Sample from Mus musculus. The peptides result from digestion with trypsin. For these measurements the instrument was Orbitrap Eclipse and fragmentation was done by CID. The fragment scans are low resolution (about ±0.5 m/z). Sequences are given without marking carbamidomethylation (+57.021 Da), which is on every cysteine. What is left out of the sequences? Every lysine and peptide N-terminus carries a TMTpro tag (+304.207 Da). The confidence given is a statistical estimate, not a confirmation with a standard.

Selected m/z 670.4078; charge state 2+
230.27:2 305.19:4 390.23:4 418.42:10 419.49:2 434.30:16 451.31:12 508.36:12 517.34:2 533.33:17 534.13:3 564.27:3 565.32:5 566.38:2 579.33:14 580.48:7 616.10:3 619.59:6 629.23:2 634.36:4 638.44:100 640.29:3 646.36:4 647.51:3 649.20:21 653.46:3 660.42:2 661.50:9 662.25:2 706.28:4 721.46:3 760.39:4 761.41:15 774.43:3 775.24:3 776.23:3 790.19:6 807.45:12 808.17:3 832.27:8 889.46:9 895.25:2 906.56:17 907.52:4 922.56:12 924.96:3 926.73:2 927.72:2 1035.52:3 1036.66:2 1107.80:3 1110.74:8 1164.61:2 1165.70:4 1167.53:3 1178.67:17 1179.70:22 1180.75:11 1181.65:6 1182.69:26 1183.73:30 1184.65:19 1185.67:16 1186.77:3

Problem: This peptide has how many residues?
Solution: Residue count: 7.

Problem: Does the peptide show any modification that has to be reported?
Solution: No modification to report.

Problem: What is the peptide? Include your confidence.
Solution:
1. EVLDAGK [98%]

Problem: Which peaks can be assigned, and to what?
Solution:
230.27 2 ?
305.19 4 ?
390.23 4 ?
418.42 10 ?
419.49 2 ?
434.30 16 b1 or y1-NH3
451.31 12 y1
508.36 12 y2
517.34 2 ?
533.33 17 b2
534.13 3 b2 isotope
564.27 3 ?
565.32 5 ?
566.38 2 ?
579.33 14 y3
580.48 7 ?
616.10 3 ?
619.59 6 ?
629.23 2 ?
634.36 4 ?
638.44 100 ?
640.29 3 ?
646.36 4 b3
647.51 3 ?
649.20 21 ?
653.46 3 ?
660.42 2 ?
661.50 9 parent-H2O²⁺
662.25 2 ?
706.28 4 ?
721.46 3 ?
760.39 4 ?
761.41 15 b4
774.43 3 ?
775.24 3 ?
776.23 3 ?
790.19 6 ?
807.45 12 y5
808.17 3 ?
832.27 8 ?
889.46 9 b6
895.25 2 ?
906.56 17 y6
907.52 4 y6 isotope
922.56 12 ?
924.96 3 ?
926.73 2 ?
927.72 2 ?
1035.52 3 ?
1036.66 2 ?
1107.80 3 ?
1110.74 8 ?
1164.61 2 ?
1165.70 4 ?
1167.53 3 ?
1178.67 17 ?
1179.70 22 ?
1180.75 11 ?
1181.65 6 ?
1182.69 26 ?
1183.73 30 ?
1184.65 19 ?
1185.67 16 ?
1186.77 3 ?

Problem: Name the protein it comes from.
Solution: Purine nucleoside phosphorylase (Pnp, P23492), residues 259 to 265 (not unique: other genes encoding it, 1).

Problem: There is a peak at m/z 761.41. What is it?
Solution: At m/z 761.41 the ion is b4, which denotes the first 4 residues (EVLD), charge 1+.

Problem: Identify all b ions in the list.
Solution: b2, b3, b4 and b6.

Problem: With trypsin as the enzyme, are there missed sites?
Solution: It has none.